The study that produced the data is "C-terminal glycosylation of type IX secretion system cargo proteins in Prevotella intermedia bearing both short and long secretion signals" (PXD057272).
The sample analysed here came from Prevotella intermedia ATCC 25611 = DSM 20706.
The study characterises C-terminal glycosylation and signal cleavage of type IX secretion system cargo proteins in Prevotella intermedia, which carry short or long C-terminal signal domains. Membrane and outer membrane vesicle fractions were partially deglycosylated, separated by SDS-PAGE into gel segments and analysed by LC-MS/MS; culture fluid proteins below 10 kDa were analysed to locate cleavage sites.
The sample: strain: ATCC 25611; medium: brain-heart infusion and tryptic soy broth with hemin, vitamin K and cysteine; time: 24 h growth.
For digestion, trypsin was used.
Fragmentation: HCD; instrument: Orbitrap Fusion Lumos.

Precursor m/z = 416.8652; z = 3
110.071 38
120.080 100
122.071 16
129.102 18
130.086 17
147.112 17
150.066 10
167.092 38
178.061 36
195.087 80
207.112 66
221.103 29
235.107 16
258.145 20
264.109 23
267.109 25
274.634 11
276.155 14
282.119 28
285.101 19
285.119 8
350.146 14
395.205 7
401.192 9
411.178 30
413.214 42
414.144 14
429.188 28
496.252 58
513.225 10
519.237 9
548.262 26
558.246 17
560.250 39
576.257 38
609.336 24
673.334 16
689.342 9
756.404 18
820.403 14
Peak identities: 110.071 is imm(H) | 120.080 is imm(F) | 129.102 is y_1-H2O | 130.086 is y_1-NH3 | 147.112 is y_1 | 167.092 is a_2 | 195.087 is b_2 | 207.112 is y_3^2 | 235.107 is SF internal | 258.145 is y_2-H2O | 264.109 is b_3-H2O | 267.109 is HE internal | 276.155 is y_2 | 282.119 is b_3 | 285.101 is M[Oxidation]H internal | 395.205 is y_3-H2O | 401.192 is a_4 | 411.178 is b_4-H2O | 413.214 is y_3 | 414.144 is M[Oxidation]HE internal | 429.188 is b_4 | 496.252 is y_4-CH4SO | 519.237 is y_8-NH3^2 | 548.262 is a_5 | 558.246 is b_5-H2O | 560.250 is y_4 | 576.257 is b_5 | 609.336 is y_5-CH4SO | 673.334 is y_5 | 689.342 is b_6 | 756.404 is y_6-CH4SO | 820.403 is y_6
Likeliest peptide: GHSFFIM[Oxidation]HEK
How sure: 99%
Calculated monoisotopic mass: 1247.5757 Da
Error: -1.6 ppm
Bonds covered: 8 of 9
Neutral mass: 1247.574 Da
Residues the ladder does not order: G1-H2